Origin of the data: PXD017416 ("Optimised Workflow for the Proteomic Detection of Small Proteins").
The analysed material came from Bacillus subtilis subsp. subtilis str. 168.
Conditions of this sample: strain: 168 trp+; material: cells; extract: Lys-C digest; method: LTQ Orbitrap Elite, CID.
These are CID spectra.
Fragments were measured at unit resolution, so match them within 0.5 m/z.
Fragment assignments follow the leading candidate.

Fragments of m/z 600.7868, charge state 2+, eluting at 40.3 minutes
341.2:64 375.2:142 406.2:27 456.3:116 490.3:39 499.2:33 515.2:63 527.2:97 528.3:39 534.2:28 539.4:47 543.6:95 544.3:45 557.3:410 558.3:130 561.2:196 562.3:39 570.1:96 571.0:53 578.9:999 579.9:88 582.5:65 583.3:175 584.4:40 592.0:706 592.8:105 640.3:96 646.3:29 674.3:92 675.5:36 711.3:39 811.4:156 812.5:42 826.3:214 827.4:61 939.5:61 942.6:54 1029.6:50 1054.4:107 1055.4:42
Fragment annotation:
* 375.2 = y3 +LDK
* 490.3 = y4 +D
* 561.2 = y5 +A
* 674.3 = y6 +I
* 811.4 = y7 +H
* 406.2 = y7 2+
* 1029.6 = y9 +SM
* 515.2 = y9 2+
* 543.6 = y10 2+ +G
* 527.2 = b5
* 640.3 = b6 +I
* 711.3 = b7 +A
* 826.3 = b8 +D
* 939.5 = b9 +L
* 1054.4 = b10 +D
* 499.2 = a5
* 592.0 = precursor-H2O 2+
* 528.3 = b5 isotope
* 562.3 = y5 isotope
* 675.5 = y6 isotope
* 812.5 = y7 isotope
* 827.4 = b8 isotope
* 1055.4 = b10 isotope
Plausible peptides: {"[Carbamidomethyl]-GGSMHIADLDK": "leaning"}